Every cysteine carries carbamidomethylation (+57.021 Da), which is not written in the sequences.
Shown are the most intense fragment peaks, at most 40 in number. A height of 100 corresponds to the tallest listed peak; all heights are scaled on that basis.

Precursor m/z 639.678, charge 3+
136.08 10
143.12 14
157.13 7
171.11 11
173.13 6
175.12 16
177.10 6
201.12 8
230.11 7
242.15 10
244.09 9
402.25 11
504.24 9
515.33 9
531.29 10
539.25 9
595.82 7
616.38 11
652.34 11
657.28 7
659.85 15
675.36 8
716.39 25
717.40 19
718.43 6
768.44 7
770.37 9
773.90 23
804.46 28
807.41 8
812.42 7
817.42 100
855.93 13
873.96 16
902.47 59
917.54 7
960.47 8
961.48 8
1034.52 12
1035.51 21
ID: LGISDLQRPVADLSGGYR
Match confidence: confident, 99%
Chemical formula: C83H137N25O27 | Calculated mass: 1916.0116 Da | Bond coverage: 11 of 17 | Neutral mass: 1916.012 Da
Fragment ions:
ion	m/z
y1+	175.12
y5+	539.25
y6+	652.34
y10+	1034.52
y11++	595.82
y12++	659.85
y13++	716.39
y14++	773.90
y15++	817.42
y16++	873.96
y17++	902.47
b2+	171.11
a2+	143.12
internal-IS-CO	173.13
internal-IS	201.12
internal-LQ	242.15
Y immonium	136.08

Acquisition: Protease for the digest: trypsin. Note that the data were acquired on Q Exactive with HCD fragmentation.